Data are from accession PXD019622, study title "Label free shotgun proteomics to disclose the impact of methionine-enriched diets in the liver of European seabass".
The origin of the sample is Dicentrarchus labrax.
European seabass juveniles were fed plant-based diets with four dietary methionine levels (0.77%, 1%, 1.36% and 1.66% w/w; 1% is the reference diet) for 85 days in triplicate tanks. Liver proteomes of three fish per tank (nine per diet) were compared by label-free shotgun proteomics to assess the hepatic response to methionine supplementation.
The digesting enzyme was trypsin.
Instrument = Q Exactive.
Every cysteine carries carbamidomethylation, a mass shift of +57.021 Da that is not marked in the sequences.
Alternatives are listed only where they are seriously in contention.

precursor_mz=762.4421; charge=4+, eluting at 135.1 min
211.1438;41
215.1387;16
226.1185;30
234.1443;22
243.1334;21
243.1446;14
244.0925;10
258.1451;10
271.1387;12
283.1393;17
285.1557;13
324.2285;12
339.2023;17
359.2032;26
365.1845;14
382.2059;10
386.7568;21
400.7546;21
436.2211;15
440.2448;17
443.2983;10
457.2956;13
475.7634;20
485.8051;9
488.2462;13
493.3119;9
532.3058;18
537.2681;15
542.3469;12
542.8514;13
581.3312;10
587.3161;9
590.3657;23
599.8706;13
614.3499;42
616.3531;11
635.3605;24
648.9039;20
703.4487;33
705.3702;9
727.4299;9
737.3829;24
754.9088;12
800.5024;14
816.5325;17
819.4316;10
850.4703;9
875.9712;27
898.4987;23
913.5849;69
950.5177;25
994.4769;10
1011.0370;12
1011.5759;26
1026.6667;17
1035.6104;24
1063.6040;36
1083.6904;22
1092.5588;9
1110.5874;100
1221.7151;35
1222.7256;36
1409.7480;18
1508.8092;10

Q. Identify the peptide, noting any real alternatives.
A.
1. LPGPKPLPLIGNVLEVGNKPYLSLTAMSK	99%

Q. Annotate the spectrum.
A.
b2	211.1438
internal LT	215.1387
y2	234.1443
internal LE	243.1334
internal NK	243.1446
internal GNV	271.1387
internal IGN	285.1557
internal LPL	324.2285
y3	365.1845
b8^2	400.7546
y4	436.2211
b9^2	457.2956
b5	493.3119
y5	537.2681
b11^2	542.3469
b11^2 isotope	542.8514
b6	590.3657
b13^2	648.9039
b7	703.4487
y13^2	705.3702
y7	737.3829
y14^2	754.9088
b8	800.5024
y15^2	819.4316
y8	850.4703
y16^2	875.9712
b9	913.5849
y19^2	1011.0370
b10	1026.6667
b11	1083.6904
y10	1110.5874
y13	1409.7480
y14	1508.8092

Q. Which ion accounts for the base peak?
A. The peak at m/z 1110.5874 belongs to y10, i.e. the last 10 residues (PYLSLTAMSK), charge 1+.

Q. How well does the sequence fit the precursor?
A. Error in ppm: +3.0 (calculated m/z 762.4398).

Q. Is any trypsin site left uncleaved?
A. None were missed.